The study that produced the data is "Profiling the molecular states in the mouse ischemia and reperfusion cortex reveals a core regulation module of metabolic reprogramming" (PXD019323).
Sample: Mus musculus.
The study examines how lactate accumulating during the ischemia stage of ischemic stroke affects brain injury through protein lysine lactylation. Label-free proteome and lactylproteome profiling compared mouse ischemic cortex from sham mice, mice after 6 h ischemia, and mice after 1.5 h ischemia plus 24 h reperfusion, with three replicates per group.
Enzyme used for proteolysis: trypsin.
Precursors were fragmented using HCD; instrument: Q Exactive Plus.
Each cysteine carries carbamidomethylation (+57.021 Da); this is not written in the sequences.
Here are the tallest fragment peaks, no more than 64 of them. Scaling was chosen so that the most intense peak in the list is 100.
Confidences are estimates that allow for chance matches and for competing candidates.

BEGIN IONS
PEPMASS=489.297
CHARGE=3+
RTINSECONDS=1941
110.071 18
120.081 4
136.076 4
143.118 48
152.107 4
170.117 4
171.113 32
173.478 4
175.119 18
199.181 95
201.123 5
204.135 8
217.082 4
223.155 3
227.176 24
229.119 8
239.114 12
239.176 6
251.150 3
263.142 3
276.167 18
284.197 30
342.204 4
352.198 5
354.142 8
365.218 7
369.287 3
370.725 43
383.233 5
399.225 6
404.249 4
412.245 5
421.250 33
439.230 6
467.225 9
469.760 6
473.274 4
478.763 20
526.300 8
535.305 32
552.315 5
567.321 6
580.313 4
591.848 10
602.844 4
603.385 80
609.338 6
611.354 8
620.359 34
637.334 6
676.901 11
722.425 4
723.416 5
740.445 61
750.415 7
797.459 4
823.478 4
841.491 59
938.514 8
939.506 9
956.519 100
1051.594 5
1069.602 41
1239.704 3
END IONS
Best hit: ILGLLDTHLK(+86.04)TR
Confidence: very likely, 90%
PTMs: hydroxyisobutyrylation on K10 | Molecular formula: C66H116N18O19 | Monoisotopic mass: 1464.8664 Da | Explained intensity: 89% | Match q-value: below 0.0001 | Taxon: Mus musculus | Order not fixed by the main ion series: L9-K10
Labelled peaks: Imm-H = 110.071 | int. LG-CO = 143.118 | int. LG = 171.113 | y1 = 175.119 | a2 = 199.181 | int. LD-CO = 201.123 | int. DT = 217.082 | int. HL-CO = 223.155 | b2 = 227.176 | int. LD = 229.119 | int. TH = 239.114 | int. HL = 251.150 | y2 = 276.167 | b3 = 284.197 | int. LLD = 342.204 | int. THL = 352.198 | int. DTH = 354.142 | y5++ = 370.725 | int. GLLD = 399.225 | y6-H2O++ = 412.245 | y6++ = 421.250 | int. LDTH = 467.225 | y7-H2O++ = 469.760 | y3-NH3 = 473.274 | y7++ = 478.763 | y8-H2O++ = 526.300 | y8++ = 535.305 | y9++ = 591.848 | y4 = 603.385 | y10-H2O++ = 611.354 | y10++ = 620.359 | y11++ = 676.901 | y5-NH3 = 723.416 | y5 = 740.445 | y6-H2O = 823.478 | y6 = 841.491 | y7-H2O = 938.514 | y7 = 956.519 | y8-H2O = 1051.594 | y8 = 1069.602 | y10 = 1239.704